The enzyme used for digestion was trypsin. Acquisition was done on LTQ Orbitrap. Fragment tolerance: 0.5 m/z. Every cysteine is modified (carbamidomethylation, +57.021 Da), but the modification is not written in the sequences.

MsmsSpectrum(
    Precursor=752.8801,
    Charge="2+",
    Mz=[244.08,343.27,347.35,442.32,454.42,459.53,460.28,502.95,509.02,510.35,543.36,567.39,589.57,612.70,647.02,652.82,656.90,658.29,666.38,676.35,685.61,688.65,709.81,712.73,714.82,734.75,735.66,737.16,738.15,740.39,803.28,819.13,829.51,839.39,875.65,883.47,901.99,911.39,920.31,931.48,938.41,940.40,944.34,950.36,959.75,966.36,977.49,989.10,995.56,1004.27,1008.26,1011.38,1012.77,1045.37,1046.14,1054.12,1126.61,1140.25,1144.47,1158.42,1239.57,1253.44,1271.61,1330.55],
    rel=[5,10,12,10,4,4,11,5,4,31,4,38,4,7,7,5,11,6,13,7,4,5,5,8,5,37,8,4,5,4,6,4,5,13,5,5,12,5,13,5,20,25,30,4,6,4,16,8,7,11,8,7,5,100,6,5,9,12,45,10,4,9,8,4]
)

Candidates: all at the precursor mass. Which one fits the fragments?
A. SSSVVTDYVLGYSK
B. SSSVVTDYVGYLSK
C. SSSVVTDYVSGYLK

SSSVVTDYVGYLSK, candidate B. Matched ions (b and y): 14 for A, 17 for B and 12 for C.

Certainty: firm, 99%
Matched peaks:
244.08,b3-H2O
343.27,b4-H2O
347.35,y3
442.32,b5-H2O
460.28,b5
510.35,y4
543.36,b6-H2O
567.39,y5
656.90,y12-H2O 2+
658.29,b7-H2O
666.38,y6
676.35,b7
829.51,y7
839.39,b8
920.31,b9-H2O
938.41,b9
944.34,y8
977.49,b10-H2O
995.56,b10
1045.37,y9
1126.61,y10-H2O
1144.47,y10
1158.42,b11
1253.44,b12-H2O
1271.61,b12